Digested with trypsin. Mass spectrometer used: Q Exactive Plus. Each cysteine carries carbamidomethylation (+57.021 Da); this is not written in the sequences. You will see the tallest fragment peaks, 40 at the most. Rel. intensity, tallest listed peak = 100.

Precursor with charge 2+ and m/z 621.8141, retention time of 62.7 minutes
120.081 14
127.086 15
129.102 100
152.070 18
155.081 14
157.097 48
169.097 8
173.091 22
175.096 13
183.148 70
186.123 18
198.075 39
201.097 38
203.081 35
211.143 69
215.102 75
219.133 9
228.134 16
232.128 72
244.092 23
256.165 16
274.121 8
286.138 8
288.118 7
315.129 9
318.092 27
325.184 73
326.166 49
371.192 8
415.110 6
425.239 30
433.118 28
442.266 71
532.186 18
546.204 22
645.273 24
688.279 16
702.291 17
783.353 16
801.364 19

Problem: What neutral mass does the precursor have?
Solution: 1241.614 Da, found by subtracting 1.00728 from the m/z and multiplying the difference by 2.

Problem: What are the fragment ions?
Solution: 232.13 (y2), 442.27 (y4), 157.10 (b2), 256.17 (b3), 371.19 (b4), 688.28 (b7), 801.36 (b8), 215.10 (y2-NH3), 425.24 (y4-NH3), 783.35 (b8-H2O), 129.10 (a2), 318.09 (internal-DSD), 325.18 (internal-PLN), 433.12 (internal-DSDD)

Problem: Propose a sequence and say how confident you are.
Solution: GVVDSDDLPLNV
Chance of being right: 99%

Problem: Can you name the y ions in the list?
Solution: y2 and y4.